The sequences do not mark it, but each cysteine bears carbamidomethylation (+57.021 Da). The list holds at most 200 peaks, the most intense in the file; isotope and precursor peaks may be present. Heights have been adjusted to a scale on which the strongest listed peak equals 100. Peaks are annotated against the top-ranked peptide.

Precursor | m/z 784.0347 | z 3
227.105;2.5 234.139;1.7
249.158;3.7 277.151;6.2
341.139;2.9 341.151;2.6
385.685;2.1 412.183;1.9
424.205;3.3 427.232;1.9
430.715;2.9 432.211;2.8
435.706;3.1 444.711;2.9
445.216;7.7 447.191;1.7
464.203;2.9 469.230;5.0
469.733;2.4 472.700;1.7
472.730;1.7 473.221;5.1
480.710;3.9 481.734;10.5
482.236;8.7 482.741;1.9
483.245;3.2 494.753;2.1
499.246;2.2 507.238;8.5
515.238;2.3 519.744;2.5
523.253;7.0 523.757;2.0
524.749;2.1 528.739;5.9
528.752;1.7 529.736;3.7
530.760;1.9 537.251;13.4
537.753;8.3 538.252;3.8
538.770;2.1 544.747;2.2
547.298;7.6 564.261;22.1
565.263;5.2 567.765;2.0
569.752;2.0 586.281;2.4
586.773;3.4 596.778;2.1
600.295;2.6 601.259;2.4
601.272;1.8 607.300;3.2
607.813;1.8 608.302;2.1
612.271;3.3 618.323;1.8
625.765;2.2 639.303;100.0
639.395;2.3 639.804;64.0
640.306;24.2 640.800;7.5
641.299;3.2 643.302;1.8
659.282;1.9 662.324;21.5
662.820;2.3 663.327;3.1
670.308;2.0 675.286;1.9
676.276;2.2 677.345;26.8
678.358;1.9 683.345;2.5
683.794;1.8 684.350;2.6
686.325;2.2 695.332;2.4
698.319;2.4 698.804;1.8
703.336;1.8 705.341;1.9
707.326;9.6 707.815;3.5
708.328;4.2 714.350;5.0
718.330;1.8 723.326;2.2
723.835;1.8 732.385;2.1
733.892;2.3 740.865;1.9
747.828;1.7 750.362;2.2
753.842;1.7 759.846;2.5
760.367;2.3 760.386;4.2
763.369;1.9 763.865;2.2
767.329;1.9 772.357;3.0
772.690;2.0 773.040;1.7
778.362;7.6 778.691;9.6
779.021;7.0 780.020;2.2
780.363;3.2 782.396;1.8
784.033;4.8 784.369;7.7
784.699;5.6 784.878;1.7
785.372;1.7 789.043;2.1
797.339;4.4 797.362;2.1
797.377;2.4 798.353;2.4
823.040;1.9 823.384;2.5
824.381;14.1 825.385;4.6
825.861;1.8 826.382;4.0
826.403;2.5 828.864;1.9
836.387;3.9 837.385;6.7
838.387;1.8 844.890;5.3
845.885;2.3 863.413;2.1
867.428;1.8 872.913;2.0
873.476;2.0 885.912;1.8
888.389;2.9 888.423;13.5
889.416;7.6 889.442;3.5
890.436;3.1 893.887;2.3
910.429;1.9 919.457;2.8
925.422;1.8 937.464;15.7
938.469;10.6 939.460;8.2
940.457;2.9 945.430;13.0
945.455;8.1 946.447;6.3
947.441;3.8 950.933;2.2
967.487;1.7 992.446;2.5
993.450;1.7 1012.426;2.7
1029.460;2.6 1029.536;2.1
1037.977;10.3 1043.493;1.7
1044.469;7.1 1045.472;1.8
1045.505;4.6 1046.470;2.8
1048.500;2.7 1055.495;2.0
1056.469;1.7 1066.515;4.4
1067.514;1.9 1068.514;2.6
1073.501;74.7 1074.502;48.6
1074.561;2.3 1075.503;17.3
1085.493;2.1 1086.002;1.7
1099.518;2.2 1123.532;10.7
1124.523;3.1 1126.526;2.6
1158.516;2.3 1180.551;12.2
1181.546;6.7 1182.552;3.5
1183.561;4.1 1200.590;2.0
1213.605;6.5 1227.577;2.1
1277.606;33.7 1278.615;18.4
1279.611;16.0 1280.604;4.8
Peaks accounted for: 507.238 y5, 564.261 y6, 677.345 y7, 824.381 y8, 937.464 y9, 469.230 y9^2+, 1066.515 y10, 1123.532 y11, 1180.551 y12, 1277.606 y13, 639.303 y13^2+, 703.336 y14^2+, 844.890 y17^2+, 277.151 b2, 547.298 b4, 662.324 b5, 888.423 b7, 444.711 b7^2+, 945.455 b8, 473.221 b8^2+, 1073.501 b9, 537.251 b9^2+, 1227.577 b11, 707.326 b13^2+, 763.865 b14^2+, 837.385 b15^2+, 950.933 b18^2+, 432.211 y4-H2O, 760.386 y8-CH4SO, 919.457 y9-H2O, 1048.500 y10-H2O, 524.749 y10-H2O^2+, 1213.605 y13-CH4SO, 723.326 y15-NH3^2+, 836.387 y17-NH3^2+, 893.887 y18-NH3^2+, 1085.493 y21-NH3^2+, 435.706 b7-H2O^2+, 1055.495 b9-H2O, 1056.469 b9-NH3, 528.739 b9-NH3^2+, 698.319 b13-H2O^2+, 698.804 b13-NH3^2+, 828.864 b15-NH3^2+, 992.446 b19-H2O^2+, 249.158 a2, 1045.505 a9, 778.362 p-NH3^3+, 784.033 p^3+, 412.183 PEGQ internal, 447.191 GELM(ox) internal, 601.259 PGGELM(ox) internal, 469.733 y9^2+ M+1, 537.753 b9^2+ M+1, 538.252 b9^2+ M+2, 565.263 y6 M+1, 639.804 y13^2+ M+1, 640.306 y13^2+ M+2, 663.327 b5 M+1, 723.835 y15-NH3^2+ M+1, 778.691 p-NH3^3+ M+1, 779.021 p-NH3^3+ M+2, 784.369 p^3+ M+1, 784.699 p^3+ M+2, 825.385 y8 M+1, 826.382 y8 M+2, 938.469 y9 M+1, 1067.514 y10 M+1, 1074.502 b9 M+1, 1075.503 b9 M+2, 1086.002 y21-NH3^2+ M+1, 1181.546 y12 M+1, 1182.552 y12 M+2, 1183.561 y12 M+3, 1278.615 y13 M+1, 1279.611 y13 M+2, 1280.604 y13 M+3
Proposed peptides: {"YLNRDPEGQPGGELM(ox)LGGTDSK": "high"}
Matched intensity: 69%; Bonds covered: 15 of 21; Measured neutral mass: 2349.082 Da; Peptide ends: one end was not made by the enzyme

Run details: Sample: Mus musculus. Sample conditions: material: spleen macrophages; health: beta-thalassemia; genotype: Hbbth3/+ (heterozygous beta1/beta2 globin deletion). The protease here was trypsin. The data come from timsTOF Pro 2.